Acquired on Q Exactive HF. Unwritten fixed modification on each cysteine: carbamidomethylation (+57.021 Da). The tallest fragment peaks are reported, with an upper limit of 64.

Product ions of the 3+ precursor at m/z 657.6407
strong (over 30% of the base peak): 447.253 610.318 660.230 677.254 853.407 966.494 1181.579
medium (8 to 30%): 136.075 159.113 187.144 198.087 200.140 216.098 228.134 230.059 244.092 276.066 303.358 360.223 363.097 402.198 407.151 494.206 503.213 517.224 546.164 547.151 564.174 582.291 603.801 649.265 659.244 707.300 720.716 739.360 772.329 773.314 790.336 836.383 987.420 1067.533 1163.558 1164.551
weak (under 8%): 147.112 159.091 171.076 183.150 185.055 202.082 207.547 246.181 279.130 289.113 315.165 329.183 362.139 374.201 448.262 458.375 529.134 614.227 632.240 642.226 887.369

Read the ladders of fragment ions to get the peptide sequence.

Precursor m/z 657.6407 at 3+ works out to 1969.900 Da neutral mass.

We read the y series from the C-terminus, starting from water plus a proton (19.018):
y1 147.112: +128.094 = K
y2 246.181: +99.069 = V
y3 360.223: +114.042 = N
y4 447.253: +87.030 = S
y5 610.318: +163.065 = Y
y6 739.360: +129.042 = E
y7 853.407: +114.047 = N
y8 966.494: +113.087 = L/I
y9 1067.533: +101.039 = T
y10 1181.579: +114.046 = N
Gap between the last y ion and the whole peptide (MH+): 789.33 = a gap, not read here

From a start of one proton (1.007), the b ions read from the N-terminal end:
b2 276.066: +275.059 = possibly C(+57.02) + D
b3 363.097: +87.031 = S
b5 564.174: +201.077 = possibly N + S
b6 677.254: +113.080 = L/I
b7 790.336: +113.082 = L/I

Reading, N- to C-terminus: [gap 275.059]S[gap 201.077]LLNTLNEYSNVK (unresolved stretches are given as masses). I and L are not distinguished.

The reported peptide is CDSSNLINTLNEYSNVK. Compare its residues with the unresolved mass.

275.059 Da is C(+57.02)D, whose residues add up to 275.058.
201.077 Da is SN, whose residues add up to 201.075.
The whole peptide comes to 1969.905 Da, against 1969.900 measured.

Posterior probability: 99%
Annotated peaks:
mz,ion
147.11,y1+
246.18,y2+
360.22,y3+
447.25,y4+
610.32,y5+
739.36,y6+
853.41,y7+
966.49,y8+
1067.53,y9+
1181.58,y10+
276.07,b2+
363.10,b3+
564.17,b5+
677.25,b6+
790.34,b7+
836.38,y7-NH3+
1163.56,y10-H2O+
1164.55,y10-NH3+
582.29,y10-H2O++
546.16,b5-H2O+
547.15,b5-NH3+
659.24,b6-H2O+
660.23,b6-NH3+
772.33,b7-H2O+
773.31,b7-NH3+
987.42,b9-H2O+
649.27,a6+
198.09,int NT-H2O
200.14,int NL-CO
202.08,int SN
216.10,int NT
228.13,int NL
244.09,int NE
289.11,int SSN
315.17,int SNL
329.18,int INT
402.20,int SSNL
407.15,int NEY
136.08,immonium Y
448.26,y4+ iso1